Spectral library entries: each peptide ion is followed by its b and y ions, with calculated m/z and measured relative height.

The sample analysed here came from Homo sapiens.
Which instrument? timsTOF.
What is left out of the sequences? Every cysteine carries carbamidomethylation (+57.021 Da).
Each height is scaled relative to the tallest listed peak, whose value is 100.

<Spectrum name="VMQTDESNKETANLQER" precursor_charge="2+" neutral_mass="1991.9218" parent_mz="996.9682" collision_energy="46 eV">
<mz_array>460.2224 575.2494 659.3471 704.2920 730.3842 791.3240 831.4319 1202.6124 1289.6444</mz_array>
<intensity_array>100 55 41 37 49 34 73 55 55</intensity_array>
<assignment>"b4" "b5" "y5" "b6" "y6" "b7" "y7" "y10" "y11"</assignment>
</Spectrum>

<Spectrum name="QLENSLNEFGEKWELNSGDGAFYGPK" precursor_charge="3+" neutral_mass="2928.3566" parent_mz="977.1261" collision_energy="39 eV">
<mz_array>371.1925 572.2675 677.8173 682.3559 739.3774 770.8570 834.9045 909.4388 911.4258 927.9365 928.4371 966.4603 998.4578 1001.4707 1075.5055 1123.0134 1179.5555 1225.5848 1280.0930 1344.6143 1354.6273 1401.1562</mz_array>
<intensity_array>90 74 61 25 48 79 78 65 41 100 32 44 48 91 54 49 64 21 58 56 62 67</intensity_array>
<assignment>"b3" "b5" "y13(2+)" "y6" "y7" "y14(2+)" "y15(2+)" "b15(2+)" "y9" "y17(2+)" "b8" "b16(2+)" "y10" "y18(2+)" "b9" "y20(2+)" "y21(2+)" "y12" "y23(2+)" "y24(2+)" "y13" "y25(2+)"</assignment>
</Spectrum>

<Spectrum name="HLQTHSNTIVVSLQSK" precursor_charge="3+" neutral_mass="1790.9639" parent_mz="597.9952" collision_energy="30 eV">
<mz_array>251.1503 309.1613 362.2034 379.2088 409.6988 460.2227 475.2875 480.2565 516.7647 562.3195 659.3491 661.3879 707.3884 760.4564 771.4177 818.3904 873.5404 919.4380 974.5881 1032.5221 1088.6310</mz_array>
<intensity_array>38 80 27 20 39 100 43 27 47 37 33 40 54 62 34 24 29 11 14 12 31</intensity_array>
<assignment>"b2" "b5(2+)" "y3" "b3" "b7(2+)" "b8(2+)" "y4" "b4" "b9(2+)" "y5" "b12(2+)" "y6" "y13(2+)" "y7" "y14(2+)" "b7" "y8" "b8" "y9" "b9" "y10"</assignment>
</Spectrum>

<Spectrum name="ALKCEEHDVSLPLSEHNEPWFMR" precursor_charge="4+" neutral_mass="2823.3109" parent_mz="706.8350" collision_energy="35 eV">
<mz_array>434.7027 473.2541 492.2162 541.7504 558.7558 666.7932 731.3392 736.3599 771.8616 790.3929 865.4025 871.9196 979.4454 980.4651 1047.4967</mz_array>
<intensity_array>50 43 55 59 55 51 32 59 52 37 34 100 29 38 38</intensity_array>
<assignment>"b7(2+)" "b4" "b8(2+)" "b9(2+)" "y8(2+)" "y10(2+)" "b6" "y5" "y12(2+)" "b14(2+)" "y6" "y14(2+)" "y7" "b17(2+)" "y17(2+)"</assignment>
</Spectrum>

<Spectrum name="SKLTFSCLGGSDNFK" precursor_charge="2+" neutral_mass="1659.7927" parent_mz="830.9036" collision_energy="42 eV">
<mz_array>216.1343 294.1812 329.2183 408.2242 430.2660 523.2511 577.3344 610.2831 664.3665 667.3046 724.3260 824.3971 837.4101 937.4811 994.5026 997.4407 1051.5240 1084.4728 1138.5562 1231.5413 1253.5830 1332.5889 1367.6260 1445.6730</mz_array>
<intensity_array>50 99 59 51 56 51 56 34 100 40 98 31 56 69 28 21 50 53 43 77 69 55 40 31</intensity_array>
<assignment>"b2" "y2" "b3" "y3" "b4" "y4" "b5" "y5" "b6" "y6" "y7" "b7" "y8" "b8" "b9" "y9" "b10" "y10" "b11" "y11" "b12" "y12" "b13" "y13"</assignment>
</Spectrum>

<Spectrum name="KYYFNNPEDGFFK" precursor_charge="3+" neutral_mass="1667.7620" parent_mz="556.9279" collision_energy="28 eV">
<mz_array>420.2003 441.2496 455.2289 498.2711 602.2973 613.2980 716.3402 742.3406 830.3832 839.3934 953.4363</mz_array>
<intensity_array>100 45 40 91 34 69 82 27 48 99 37</intensity_array>
<assignment>"y7(2+)" "y3" "b3" "y4" "b4" "y5" "b5" "y6" "b6" "y7" "y8"</assignment>
</Spectrum>

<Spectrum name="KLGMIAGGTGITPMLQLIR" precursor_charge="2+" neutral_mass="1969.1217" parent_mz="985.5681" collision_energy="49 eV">
<mz_array>529.3456 543.3323 614.3694 671.3909 728.4124 773.4702 829.4600 971.5707 1100.6133 1141.6761 1299.7454 1356.7668 1427.8040</mz_array>
<intensity_array>27 56 43 44 16 21 20 40 100 75 31 28 47</intensity_array>
<assignment>"y4" "b5" "b6" "b7" "b8" "y6" "b9" "y8" "b12" "y10" "y12" "y13" "y14"</assignment>
</Spectrum>